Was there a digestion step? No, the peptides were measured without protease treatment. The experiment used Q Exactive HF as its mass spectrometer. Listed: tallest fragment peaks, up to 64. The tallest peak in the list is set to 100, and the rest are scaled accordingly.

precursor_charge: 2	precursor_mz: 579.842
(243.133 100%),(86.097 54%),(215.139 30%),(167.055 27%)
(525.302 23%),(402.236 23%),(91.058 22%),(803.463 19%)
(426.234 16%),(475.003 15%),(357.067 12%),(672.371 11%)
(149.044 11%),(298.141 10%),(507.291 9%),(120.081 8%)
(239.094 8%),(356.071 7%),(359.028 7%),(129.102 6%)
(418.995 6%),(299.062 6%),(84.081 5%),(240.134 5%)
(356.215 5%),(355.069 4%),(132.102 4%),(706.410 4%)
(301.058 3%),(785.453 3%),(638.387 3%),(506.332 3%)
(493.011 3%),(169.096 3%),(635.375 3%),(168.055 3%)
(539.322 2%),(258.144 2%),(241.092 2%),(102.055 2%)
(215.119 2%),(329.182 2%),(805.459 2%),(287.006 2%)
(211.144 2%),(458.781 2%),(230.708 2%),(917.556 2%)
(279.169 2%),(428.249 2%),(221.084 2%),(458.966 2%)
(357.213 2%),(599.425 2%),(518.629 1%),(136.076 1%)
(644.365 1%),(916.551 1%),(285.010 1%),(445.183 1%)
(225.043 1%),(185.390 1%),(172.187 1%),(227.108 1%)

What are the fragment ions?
{"y1": 132.102, "y2": 279.169, "y4": 506.332, "y5": 635.375, "y6": 706.410, "y7": 803.463, "y7 2+": 402.236, "y8": 916.551, "y8 2+": 458.781, "b2": 243.133, "b3": 356.215, "y7-H2O": 785.453, "a2": 215.139, "internal PA": 169.096, "internal IP": 211.144, "internal EK-H2O": 240.134, "internal EK": 258.144, "internal PAE": 298.141, "internal AEK": 329.182, "internal EKV": 357.213, "internal PAEK": 426.234, "internal AEKV": 428.249, "internal PAEKV": 525.302, "internal PAEKVF": 672.371, "K-NH3 immonium": 84.081, "L/I immonium": 86.097, "E immonium": 102.055, "F immonium": 120.081}

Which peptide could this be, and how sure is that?
IEIPAEKVFL (99%)

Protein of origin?
Pyruvate kinase PKM (PKM, P14618), residues 299 to 308 (other genes whose proteins hold it: 1).